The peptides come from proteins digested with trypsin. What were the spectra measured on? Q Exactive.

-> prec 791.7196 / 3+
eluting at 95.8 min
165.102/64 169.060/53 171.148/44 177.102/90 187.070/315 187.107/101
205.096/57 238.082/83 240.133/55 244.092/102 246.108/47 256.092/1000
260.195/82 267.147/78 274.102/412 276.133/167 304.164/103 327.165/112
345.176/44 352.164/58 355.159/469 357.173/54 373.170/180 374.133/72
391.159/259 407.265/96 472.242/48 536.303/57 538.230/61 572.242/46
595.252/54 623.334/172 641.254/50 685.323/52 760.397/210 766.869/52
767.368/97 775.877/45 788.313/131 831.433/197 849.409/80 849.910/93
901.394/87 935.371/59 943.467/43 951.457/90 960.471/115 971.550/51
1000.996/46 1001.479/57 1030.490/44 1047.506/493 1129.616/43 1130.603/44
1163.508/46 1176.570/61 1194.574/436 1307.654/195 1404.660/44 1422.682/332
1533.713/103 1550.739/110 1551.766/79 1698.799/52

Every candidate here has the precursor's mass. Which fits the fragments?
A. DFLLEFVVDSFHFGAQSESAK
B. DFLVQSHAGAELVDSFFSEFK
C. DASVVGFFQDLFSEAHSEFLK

C, which is DASVVGFFQDLFSEAHSEFLK.

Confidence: 0.99
Annotated peaks: 256.09 (b3-H2O); 1047.51 (y9); 355.16 (b4-H2O); 1194.57 (y10); 274.10 (b3); 1422.68 (y12); 187.07 (b2); 391.16 (internal-FQD); 760.40 (y6); 831.43 (y7); 1307.65 (y11); 373.17 (b4); 623.33 (y5); 276.13 (internal-FQ); 960.47 (y8); 1550.74 (y13); 304.16 (internal-VGF); 1533.71 (y13-NH3); 244.09 (internal-QD); 187.11 (internal-SV); 767.37 (y13-NH3^2); 407.27 (y3); 849.91 (y14^2 M+1); 177.10 (internal-GF-CO); 951.46 (b9); 260.20 (y2); 849.41 (y14^2); 538.23 (internal-FFQD); 1176.57 (y10-H2O); 352.16 (internal-GFF); 536.30 (y4); 205.10 (internal-GF); 357.17 (internal-QDL); 169.06 (b2-H2O); 766.87 (y13-H2O^2); 472.24 (b5); 246.11 (a3); 1001.00 (y17^2); 775.88 (y13^2); 345.18 (a4); 1030.49 (y9-NH3); 1404.66 (y12-H2O)